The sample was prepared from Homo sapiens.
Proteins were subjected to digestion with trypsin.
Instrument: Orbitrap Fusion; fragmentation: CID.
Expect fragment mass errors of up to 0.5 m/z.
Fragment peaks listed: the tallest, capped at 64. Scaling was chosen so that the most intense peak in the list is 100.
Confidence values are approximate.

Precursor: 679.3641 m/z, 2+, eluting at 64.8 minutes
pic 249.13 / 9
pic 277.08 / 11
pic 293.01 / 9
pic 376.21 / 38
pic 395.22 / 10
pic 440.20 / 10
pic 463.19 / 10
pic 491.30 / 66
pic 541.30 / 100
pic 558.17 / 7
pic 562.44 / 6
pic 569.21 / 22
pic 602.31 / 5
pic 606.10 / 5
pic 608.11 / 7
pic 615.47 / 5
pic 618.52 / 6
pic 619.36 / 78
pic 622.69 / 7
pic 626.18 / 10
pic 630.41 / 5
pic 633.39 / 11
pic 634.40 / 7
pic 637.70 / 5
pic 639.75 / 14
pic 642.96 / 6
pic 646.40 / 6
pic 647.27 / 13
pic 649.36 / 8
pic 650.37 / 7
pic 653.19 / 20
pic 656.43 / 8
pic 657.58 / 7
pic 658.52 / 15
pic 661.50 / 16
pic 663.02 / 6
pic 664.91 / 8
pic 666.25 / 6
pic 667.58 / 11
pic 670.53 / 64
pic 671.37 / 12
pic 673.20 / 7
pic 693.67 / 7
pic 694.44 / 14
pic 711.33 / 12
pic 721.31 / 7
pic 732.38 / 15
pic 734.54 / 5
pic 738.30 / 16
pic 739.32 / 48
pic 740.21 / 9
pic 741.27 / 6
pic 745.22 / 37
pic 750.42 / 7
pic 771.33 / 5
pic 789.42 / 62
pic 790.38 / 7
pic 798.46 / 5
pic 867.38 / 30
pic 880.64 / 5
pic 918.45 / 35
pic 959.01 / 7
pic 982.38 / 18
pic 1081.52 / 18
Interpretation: LYYEGLQDK[TMT6plex] (99%)
Modified residues: a TMT 6/10/11-plex tag on K9
Chemical formula: C60[13C]4H97N12[15N]O19
Theoretical neutral mass: 1356.7128 Da
Mass error: +0.6 ppm
Cleavages seen: 8 of 8
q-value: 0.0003
Protein match: Hepatocyte growth factor-regulated tyrosine kinase substrate (HGS, O14964)
Organism: Homo sapiens
Neutral mass: 1356.714 Da
Order not shown by the fragments: none
Explained peaks: 249.13 is a2, 277.08 is b2, 376.21 is y1, 395.22 is y5(2+), 440.20 is b3, 491.30 is y2, 541.30 is y7(2+), 569.21 is b4, 602.31 is y3-NH3, 619.36 is y3, 622.69 is y8(2+), 626.18 is b5, 670.53 is prec-H2O(2+), 711.33 is a6, 721.31 is b6-H2O, 732.38 is y4, 739.32 is b6, 740.21 is b6 13C, 771.33 is y5-H2O, 789.42 is y5, 790.38 is y5 13C, 867.38 is b7, 918.45 is y6, 982.38 is b8, 1081.52 is y7